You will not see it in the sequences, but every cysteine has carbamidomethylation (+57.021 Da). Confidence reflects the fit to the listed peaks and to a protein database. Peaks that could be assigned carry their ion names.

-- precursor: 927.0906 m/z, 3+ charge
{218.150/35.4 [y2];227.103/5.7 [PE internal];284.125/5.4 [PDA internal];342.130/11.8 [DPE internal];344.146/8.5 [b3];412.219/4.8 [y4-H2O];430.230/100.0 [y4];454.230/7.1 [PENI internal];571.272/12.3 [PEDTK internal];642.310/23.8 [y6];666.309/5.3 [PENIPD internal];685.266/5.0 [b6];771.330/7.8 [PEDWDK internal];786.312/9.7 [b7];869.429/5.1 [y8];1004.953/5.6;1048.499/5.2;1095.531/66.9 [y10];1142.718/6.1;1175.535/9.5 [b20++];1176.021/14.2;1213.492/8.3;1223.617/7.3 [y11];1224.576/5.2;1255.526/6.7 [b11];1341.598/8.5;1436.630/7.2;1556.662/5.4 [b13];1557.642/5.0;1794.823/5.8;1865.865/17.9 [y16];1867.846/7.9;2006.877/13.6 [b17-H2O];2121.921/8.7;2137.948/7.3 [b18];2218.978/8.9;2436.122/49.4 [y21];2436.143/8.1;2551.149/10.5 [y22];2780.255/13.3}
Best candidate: IDDPEDTKPEDWDKPENIPDPDAK [99%]
Modified residues: none
Calculated monoisotopic mass: 2778.2508 Da
Explained intensity: 79%
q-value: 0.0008
Species: Danio rerio
Observed mass: 2778.250 Da

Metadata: Organism(s): Danio rerio. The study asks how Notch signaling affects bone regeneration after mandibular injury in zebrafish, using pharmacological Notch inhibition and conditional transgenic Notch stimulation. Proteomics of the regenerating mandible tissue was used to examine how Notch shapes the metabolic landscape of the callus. Experimental condition: material: regenerating mandible tissue. Digestion: trypsin. The instrument was Q Exactive HF. The software merged each recognised isotope cluster into one peak at charge 1.